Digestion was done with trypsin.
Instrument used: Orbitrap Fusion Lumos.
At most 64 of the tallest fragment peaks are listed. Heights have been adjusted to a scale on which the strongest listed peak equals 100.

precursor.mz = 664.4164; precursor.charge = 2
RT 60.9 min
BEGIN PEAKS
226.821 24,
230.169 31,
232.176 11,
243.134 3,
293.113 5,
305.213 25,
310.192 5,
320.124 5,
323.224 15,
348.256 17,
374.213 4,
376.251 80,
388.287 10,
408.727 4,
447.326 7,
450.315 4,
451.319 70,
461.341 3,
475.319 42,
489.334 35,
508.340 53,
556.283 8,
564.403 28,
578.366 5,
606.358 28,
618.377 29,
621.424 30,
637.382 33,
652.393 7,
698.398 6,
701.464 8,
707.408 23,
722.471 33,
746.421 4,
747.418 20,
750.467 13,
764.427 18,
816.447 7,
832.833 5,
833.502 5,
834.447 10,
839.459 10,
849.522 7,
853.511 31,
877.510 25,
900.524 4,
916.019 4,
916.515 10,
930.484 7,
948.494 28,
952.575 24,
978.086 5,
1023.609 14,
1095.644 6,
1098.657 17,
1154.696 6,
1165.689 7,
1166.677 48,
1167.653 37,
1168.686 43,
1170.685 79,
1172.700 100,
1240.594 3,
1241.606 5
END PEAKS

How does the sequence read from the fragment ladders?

The neutral mass calculated from the precursor m/z 664.4164 and charge 2+ is 1326.818 Da.

Start at 19.018 (water plus a proton) and follow the y series from the C-terminus:
y1 451.319: +432.301 = K(+304.21)
y2 564.403: +113.084 = L/I
y3 621.424: +57.021 = G
y4 722.471: +101.047 = T
y5 853.511: +131.040 = M
y6 952.575: +99.064 = V
Remaining mass between the last y ion and MH+: 375.25 = A with the terminal +304.21

Take a proton (1.007) as the start and read the b series from the N-terminus:
b1 376.251: +375.244 = A with the terminal +304.21
b2 475.319: +99.068 = V
b3 606.358: +131.039 = M
b4 707.408: +101.050 = T
b5 764.427: +57.019 = G
b6 877.510: +113.083 = L/I
Going from the last b ion to the whole peptide (MH+ minus water): 432.30 = K(+304.21)

This spectrum was matched to [TMTpro]-AVMTGLK[TMTpro], which has a computed mass of 1326.819 Da. The mass differences alone cannot distinguish L from I.

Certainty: confident, 99%
Peak identities: 305.213 = whole tag, 348.256 = a1, 376.251 = b1, 447.326 = a2, 451.319 = y1, 475.319 = b2, 564.403 = y2, 578.366 = a3, 606.358 = b3, 621.424 = y3, 707.408 = b4, 722.471 = y4, 746.421 = b5-H2O, 764.427 = b5, 849.522 = a6, 853.511 = y5, 877.510 = b6, 952.575 = y6
Apparently also in the isolation window: [TMTpro]-ALEESNYELEGK[TMTpro] (3+, m/z 664.03): 489.334 = b2, 508.340 = y2, 618.377 = b3, 637.382 = y3, 747.418 = b4, 750.467 = y4, 834.447 = b5, 948.494 = b6, 1240.594 = b8